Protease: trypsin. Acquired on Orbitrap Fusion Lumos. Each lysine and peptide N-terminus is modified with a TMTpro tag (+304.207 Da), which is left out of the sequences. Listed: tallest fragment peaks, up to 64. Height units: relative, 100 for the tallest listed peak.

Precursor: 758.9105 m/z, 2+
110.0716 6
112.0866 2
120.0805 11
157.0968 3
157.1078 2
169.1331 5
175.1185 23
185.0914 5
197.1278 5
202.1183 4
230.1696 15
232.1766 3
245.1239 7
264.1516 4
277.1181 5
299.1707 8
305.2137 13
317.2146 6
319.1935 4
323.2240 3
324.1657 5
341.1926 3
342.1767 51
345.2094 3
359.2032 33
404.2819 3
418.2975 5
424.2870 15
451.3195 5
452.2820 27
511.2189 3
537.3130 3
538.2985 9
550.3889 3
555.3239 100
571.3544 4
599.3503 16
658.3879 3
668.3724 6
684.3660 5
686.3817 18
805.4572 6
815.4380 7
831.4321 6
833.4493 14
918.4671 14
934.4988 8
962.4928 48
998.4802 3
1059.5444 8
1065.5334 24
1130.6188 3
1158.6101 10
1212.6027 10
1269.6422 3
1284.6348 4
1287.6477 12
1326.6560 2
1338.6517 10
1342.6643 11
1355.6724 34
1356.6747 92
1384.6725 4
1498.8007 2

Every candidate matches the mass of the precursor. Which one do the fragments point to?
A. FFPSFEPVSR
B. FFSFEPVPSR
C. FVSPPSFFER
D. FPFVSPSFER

B fits best.

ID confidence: almost certain
Peak labels: 112.09 -> R-NH3 immonium, 120.08 -> F immonium, 157.10 -> int PS-CO, 157.11 -> y1-H2O, 169.13 -> int PV-CO, 175.12 -> y1, 185.09 -> int PS, 197.13 -> int PV, 245.12 -> y2-NH3, 277.12 -> int FE, 305.21 -> whole tag, 341.19 -> y3-H2O, 342.18 -> y3-NH3, 359.20 -> y3, 424.29 -> a1, 452.28 -> b1, 511.22 -> int FSFE, 537.31 -> y5-H2O, 538.30 -> y5-NH3, 555.32 -> y5, 571.35 -> a2, 599.35 -> b2, 658.39 -> a3, 668.37 -> b3-H2O, 684.37 -> y6, 686.38 -> b3, 805.46 -> a4, 815.44 -> b4-H2O, 831.43 -> y7, 833.45 -> b4, 918.47 -> y8, 934.50 -> a5, 962.49 -> b5, 1059.54 -> b6, 1065.53 -> y9, 1130.62 -> a7, 1158.61 -> b7